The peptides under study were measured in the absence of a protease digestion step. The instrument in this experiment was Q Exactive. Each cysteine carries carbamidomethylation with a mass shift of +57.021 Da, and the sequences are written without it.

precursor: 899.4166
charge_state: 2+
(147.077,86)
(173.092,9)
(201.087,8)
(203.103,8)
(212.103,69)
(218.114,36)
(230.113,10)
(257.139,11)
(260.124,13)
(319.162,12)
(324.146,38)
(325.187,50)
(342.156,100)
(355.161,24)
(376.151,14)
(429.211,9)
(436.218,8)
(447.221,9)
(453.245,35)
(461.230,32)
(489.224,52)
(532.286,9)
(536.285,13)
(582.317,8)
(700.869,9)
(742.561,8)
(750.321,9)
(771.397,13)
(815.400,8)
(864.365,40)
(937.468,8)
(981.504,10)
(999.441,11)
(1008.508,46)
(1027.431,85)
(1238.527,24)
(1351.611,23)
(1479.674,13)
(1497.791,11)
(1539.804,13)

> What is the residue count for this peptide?
15 residues in total.

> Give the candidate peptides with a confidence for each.
* GFHFPYDYPNLQTAQ, 99%

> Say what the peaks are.
147.08	y1
173.09	TA internal
201.09	y2-NH3
212.10	PN internal
218.11	y2
230.11	QT internal
319.16	y3
324.15	b3-H2O
325.19	PNL internal
342.16	b3
376.15	PYD internal
429.21	y4-H2O
447.22	y4
453.25	PNLQ internal
461.23	a4
489.22	b4
771.40	y7
864.37	b7
999.44	a8
1027.43	b8
1238.53	b10
1351.61	b11
1479.67	b12

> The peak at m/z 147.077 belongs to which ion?
The identity of the m/z 147.077 peak is y1: the last residue (Q), charge 1+.

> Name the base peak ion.
m/z 342.156 is b3: the first 3 residues (GFH), charge 1+.

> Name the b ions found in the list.
b3, b4, b7, b8, b10, b11 and b12.